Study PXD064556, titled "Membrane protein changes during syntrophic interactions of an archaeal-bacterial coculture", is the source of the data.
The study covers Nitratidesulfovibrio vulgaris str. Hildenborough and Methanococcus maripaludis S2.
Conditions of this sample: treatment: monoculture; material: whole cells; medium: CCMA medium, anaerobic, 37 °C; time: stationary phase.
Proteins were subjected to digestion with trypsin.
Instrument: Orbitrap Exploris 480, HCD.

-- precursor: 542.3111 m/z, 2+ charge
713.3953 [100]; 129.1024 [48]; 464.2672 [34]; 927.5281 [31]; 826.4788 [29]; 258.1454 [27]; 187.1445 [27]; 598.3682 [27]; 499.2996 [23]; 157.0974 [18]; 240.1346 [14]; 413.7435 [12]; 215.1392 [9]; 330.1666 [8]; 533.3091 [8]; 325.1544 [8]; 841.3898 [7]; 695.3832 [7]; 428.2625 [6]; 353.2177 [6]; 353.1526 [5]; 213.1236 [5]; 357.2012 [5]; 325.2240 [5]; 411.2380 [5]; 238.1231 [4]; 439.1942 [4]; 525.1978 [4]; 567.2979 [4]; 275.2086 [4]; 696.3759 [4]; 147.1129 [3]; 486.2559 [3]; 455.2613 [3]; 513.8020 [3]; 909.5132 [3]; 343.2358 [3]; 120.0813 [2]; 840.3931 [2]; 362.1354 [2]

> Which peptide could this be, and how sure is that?
GVTIDVAH[Oxidation]KK (confidence 90%)

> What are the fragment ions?
129.1024 [a2]; 147.1129 [y1]; 157.0974 [b2]; 187.1445 [internal-TI-CO]; 215.1392 [internal-TI]; 240.1346 [b3-H2O]; 258.1454 [b3]; 275.2086 [y2]; 330.1666 [internal-TID]; 353.2177 [b4-H2O]; 357.2012 [y6++]; 411.2380 [y3-NH3]; 413.7435 [y7++]; 428.2625 [y3]; 439.1942 [internal-DVAH[Oxidation]]; 455.2613 [y8-H2O++]; 464.2672 [y8++]; 486.2559 [b5]; 499.2996 [y4]; 513.8020 [y9++]; 533.3091 [parent-H2O++]; 598.3682 [y5]; 695.3832 [y6-H2O]; 713.3953 [y6]; 826.4788 [y7]; 909.5132 [y8-H2O]; 927.5281 [y8]

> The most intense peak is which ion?
m/z 713.3953 is labelled y6, which refers to the last 6 residues (DVAHKK), charge 1+.

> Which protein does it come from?
Elongation factor 1-alpha (tuf, Q6LXI1, Methanococcus maripaludis), residues 70 to 79.

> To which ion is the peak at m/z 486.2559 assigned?
m/z 486.2559 represents b5, namely the first 5 residues (GVTID), charge 1+.

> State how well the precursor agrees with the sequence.
Taking 542.3115 as the calculated m/z, the error equals -0.7 ppm.